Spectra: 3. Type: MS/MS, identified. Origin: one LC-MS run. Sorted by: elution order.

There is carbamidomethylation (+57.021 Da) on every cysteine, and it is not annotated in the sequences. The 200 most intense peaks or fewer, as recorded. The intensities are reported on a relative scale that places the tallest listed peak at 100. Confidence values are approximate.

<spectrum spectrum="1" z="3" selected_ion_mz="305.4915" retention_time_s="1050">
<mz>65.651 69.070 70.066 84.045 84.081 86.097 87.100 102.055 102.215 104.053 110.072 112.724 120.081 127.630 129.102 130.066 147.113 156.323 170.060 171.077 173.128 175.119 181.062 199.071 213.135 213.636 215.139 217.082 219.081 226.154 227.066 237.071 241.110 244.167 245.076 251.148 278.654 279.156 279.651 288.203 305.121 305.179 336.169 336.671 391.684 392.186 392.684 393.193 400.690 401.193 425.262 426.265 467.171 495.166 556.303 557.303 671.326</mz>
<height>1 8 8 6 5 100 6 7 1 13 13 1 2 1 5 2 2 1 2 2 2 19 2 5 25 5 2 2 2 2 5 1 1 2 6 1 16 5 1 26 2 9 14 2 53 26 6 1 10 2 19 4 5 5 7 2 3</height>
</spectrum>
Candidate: IEDMHIR selected as M+1 99%
Calculated monoisotopic mass: 912.4487 Da
Intensity explained: 83%
Cleavages seen: 6 of 6
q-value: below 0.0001
Protein match: Class II aldolase/adducin N-terminal domain-containing protein (PSYICH_LOCUS2914, A0A9P0G636)
Fragment ions: Imm-E-H2O = 84.045, Imm-L/I = 86.097, Imm-L/I M+1 = 87.100, Imm-E = 102.055, Imm-M = 104.053, Imm-H = 110.072, y1 = 175.119, y3++ = 213.135, y3++ M+1 = 213.636, a2 = 215.139, internal-ED-CO = 217.082, internal-ED-H2O = 227.066, internal-ED = 245.076, internal-HI = 251.148, y4++ = 278.654, y4++ M+1 = 279.156, y2 = 288.203, y5++ = 336.169, y5++ M+1 = 336.671, y6-H2O++ = 391.684, y6-H2O++ M+1 = 392.186, y6-H2O++ M+2 = 392.684, y6++ = 400.690, y6++ M+1 = 401.193, y3 = 425.262, y3 M+1 = 426.265, y4 = 556.303, y4 M+1 = 557.303, y5 = 671.326

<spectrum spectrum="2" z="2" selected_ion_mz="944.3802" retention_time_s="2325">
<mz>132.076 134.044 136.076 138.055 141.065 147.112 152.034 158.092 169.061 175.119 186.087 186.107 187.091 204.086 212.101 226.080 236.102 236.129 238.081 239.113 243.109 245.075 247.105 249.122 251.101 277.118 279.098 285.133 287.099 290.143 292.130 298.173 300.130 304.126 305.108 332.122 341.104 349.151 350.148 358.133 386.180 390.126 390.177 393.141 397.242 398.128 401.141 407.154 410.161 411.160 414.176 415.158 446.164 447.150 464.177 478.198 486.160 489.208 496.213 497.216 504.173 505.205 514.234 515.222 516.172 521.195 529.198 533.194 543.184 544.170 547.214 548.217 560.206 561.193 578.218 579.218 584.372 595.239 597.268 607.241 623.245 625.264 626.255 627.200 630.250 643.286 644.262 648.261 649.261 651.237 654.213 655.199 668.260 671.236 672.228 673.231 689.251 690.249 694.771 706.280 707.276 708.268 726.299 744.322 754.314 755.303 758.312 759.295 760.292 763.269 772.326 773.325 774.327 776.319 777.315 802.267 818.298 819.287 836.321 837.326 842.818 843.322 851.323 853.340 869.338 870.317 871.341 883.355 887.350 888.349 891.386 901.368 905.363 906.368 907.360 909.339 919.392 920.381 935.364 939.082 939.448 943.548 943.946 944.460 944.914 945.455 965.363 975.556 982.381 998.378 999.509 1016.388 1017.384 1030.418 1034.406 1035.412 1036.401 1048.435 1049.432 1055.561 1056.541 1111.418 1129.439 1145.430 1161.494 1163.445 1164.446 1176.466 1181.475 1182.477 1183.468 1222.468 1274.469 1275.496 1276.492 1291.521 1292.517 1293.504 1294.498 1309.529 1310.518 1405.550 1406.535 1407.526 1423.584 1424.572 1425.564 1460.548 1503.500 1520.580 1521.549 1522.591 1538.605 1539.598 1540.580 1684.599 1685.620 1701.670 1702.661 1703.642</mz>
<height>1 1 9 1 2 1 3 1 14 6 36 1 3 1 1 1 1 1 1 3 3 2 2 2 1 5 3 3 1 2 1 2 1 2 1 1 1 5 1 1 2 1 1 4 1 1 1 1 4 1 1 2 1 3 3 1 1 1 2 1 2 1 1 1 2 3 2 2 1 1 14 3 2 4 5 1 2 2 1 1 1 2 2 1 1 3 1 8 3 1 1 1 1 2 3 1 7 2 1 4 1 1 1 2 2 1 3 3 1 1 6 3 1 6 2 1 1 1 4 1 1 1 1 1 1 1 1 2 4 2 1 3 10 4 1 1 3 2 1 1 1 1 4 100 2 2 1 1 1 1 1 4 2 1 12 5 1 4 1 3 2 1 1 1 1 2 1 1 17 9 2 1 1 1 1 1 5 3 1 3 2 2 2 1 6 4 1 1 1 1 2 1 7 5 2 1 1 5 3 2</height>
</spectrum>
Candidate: GQYDNQFEEQTHFED selected as M+1 99%
Calculated monoisotopic mass: 1885.7391 Da
Intensity explained: 53%
Cleavages seen: 11 of 14
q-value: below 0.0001
Protein match: Sarcosine dehydrogenase (PSYICH_LOCUS4877, A0A9P0GBV2)
Fragment ions: y1 = 134.044, Imm-Y = 136.076, a2 = 158.092, b2-NH3 = 169.061, b2 = 186.087, b2 M+1 = 187.091, internal-TH = 239.113, internal-NQ = 243.109, y2-H2O = 245.075, internal-FE-CO = 249.122, internal-YD-CO = 251.101, internal-FE = 277.118, internal-YD = 279.098, internal-HF = 285.133, internal-QY = 292.130, b3-NH3 = 332.122, b3 = 349.151, internal-DNQ = 358.133, internal-THF = 386.180, internal-NQF = 390.177, internal-YDN = 393.141, internal-QYD = 407.154, internal-HFE = 414.176, b4-H2O = 446.164, b4-NH3 = 447.150, b4 = 464.177, internal-EQTH = 496.213, internal-EQTH M+1 = 497.216, internal-DNQF = 505.205, internal-THFE = 515.222, internal-QYDN = 521.195, y4-H2O = 529.198, y4 = 547.214, y4 M+1 = 548.217, b5-H2O = 560.206, b5-NH3 = 561.193, b5 = 578.218, b5 M+1 = 579.218, y5-H2O = 630.250, y5 = 648.261, y5 M+1 = 649.261, b6-NH3 = 689.251, b6-NH3 M+1 = 690.249, b6 = 706.280, y6-H2O = 758.312, y6-NH3 = 759.295, y6-NH3 M+1 = 760.292, y6 = 776.319, y6 M+1 = 777.315, b7-NH3 = 836.321, b7-NH3 M+1 = 837.326, y13-NH3++ = 842.818, y13-NH3++ M+1 = 843.322, b7 = 853.340, y7-H2O = 887.350, y7-H2O M+1 = 888.349, y7 = 905.363, y7 M+1 = 906.368, prec-NH3++ = 935.364, b8-NH3 = 965.363, b8 = 982.381, y8-H2O = 1016.388, y8-H2O M+1 = 1017.384, y8 = 1034.406, y8 M+1 = 1035.412, y9 = 1181.475, y9 M+1 = 1182.477, b10-NH3 = 1222.468, y10-H2O = 1291.521, y10-NH3 = 1292.517, y10 = 1309.529, y11-NH3 = 1406.535, y11 = 1423.584, y12-H2O = 1520.580, y12 = 1538.605, y12 M+1 = 1539.598, y13 = 1701.670, y13 M+1 = 1702.661

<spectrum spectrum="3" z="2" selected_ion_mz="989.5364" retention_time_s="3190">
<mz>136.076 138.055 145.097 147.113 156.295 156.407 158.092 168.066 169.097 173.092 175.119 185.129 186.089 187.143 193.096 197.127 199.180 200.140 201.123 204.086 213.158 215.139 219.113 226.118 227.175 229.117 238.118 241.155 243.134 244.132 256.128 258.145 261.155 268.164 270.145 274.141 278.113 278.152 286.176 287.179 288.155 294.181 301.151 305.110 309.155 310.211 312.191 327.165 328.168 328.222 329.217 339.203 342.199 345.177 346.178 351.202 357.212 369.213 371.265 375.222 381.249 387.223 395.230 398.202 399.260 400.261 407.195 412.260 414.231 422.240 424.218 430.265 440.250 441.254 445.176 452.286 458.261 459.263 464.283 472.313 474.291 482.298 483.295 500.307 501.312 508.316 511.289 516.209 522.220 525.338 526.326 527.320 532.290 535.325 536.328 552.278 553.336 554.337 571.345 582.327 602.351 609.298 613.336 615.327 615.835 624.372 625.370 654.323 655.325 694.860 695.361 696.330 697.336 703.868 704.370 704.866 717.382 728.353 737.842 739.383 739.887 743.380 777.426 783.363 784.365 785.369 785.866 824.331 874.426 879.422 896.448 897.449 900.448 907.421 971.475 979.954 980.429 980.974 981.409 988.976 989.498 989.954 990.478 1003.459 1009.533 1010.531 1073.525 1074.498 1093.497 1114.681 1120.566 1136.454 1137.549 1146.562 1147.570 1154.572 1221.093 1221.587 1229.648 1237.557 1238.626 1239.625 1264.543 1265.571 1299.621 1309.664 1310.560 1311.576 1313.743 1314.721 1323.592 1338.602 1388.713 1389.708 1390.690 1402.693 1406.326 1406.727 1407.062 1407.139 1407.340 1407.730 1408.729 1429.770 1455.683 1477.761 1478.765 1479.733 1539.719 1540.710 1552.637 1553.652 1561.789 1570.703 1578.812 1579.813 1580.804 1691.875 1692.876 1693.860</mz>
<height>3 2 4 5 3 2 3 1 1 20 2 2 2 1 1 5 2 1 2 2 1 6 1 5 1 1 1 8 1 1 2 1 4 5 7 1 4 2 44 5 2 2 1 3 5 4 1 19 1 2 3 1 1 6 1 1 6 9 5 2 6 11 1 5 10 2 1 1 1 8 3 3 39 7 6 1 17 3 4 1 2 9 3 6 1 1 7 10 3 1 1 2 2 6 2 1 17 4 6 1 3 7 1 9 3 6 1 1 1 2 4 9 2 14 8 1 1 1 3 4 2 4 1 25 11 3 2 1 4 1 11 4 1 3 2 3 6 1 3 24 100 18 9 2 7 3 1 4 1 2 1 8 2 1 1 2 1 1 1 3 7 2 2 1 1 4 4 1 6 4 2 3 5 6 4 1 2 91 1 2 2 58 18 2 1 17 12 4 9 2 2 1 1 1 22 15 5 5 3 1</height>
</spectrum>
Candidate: TAIITAPATQLISSGQYNK selected as M+1 99%
Calculated monoisotopic mass: 1976.0579 Da
Intensity explained: 47%
Cleavages seen: 16 of 18
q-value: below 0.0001
Protein match: Carboxylesterase type B domain-containing protein (PSYICH_LOCUS13980, A0A9P0D7M9)
Fragment ions: Imm-Y = 136.076, a2 = 145.097, y1 = 147.113, internal-GQ-CO = 158.092, internal-AP = 169.097, b2 = 173.092, internal-AI = 185.129, internal-GQ = 186.089, internal-IT-CO = 187.143, internal-IT-H2O = 197.127, internal-II-CO = 199.180, internal-IS = 201.123, internal-IT = 215.139, internal-II = 227.175, y2-NH3 = 244.132, y2 = 261.155, b3-H2O = 268.164, internal-TAP = 270.145, internal-YN = 278.113, b3 = 286.176, b3 M+1 = 287.179, internal-ISS = 288.155, internal-ATQ = 301.151, internal-IIT-H2O = 310.211, internal-IIT = 328.222, internal-ISSG = 345.177, internal-ISSG M+1 = 346.178, a4 = 371.265, b4-H2O = 381.249, internal-PATQ = 398.202, b4 = 399.260, b4 M+1 = 400.261, y3-NH3 = 407.195, internal-ATQL = 414.231, y3 = 424.218, a5 = 472.313, b5-H2O = 482.298, b5 = 500.307, b5 M+1 = 501.312, internal-PATQL = 511.289, y4 = 552.278, b6-H2O = 553.336, b6-H2O M+1 = 554.337, b6 = 571.345, y5 = 609.298, internal-PATQLI = 624.372, internal-PATQLI M+1 = 625.370, y13-H2O++ = 694.860, y13-H2O++ M+1 = 695.361, y6 = 696.330, y6 M+1 = 697.336, y13++ = 703.868, y13++ M+1 = 704.370, y13++ M+2 = 704.866, y14++ = 739.383, y14++ M+1 = 739.887, y7 = 783.363, y7 M+1 = 784.365, y7 M+2 = 785.369, y8-NH3 = 879.422, y8 = 896.448, y8 M+1 = 897.449, y9 = 1009.533, y9 M+1 = 1010.531, y10-NH3 = 1120.566, y11 = 1238.626, y11 M+1 = 1239.625, y12 = 1309.664, y13-H2O = 1388.713, y13-NH3 = 1389.708, y13 = 1406.727, y14 = 1477.761, y14 M+1 = 1478.765, y15-NH3 = 1561.789, y15 = 1578.812, y15 M+1 = 1579.813, y15 M+2 = 1580.804

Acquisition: The material is from Psylliodes chrysocephalus. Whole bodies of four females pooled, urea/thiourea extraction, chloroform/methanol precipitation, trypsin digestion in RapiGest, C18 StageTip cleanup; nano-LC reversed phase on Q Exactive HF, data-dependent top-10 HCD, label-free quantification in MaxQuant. Experimental condition: material: whole body, adult females (pool of 4). The protein sample was treated with trypsin for digestion. Peptide fragmentation: HCD.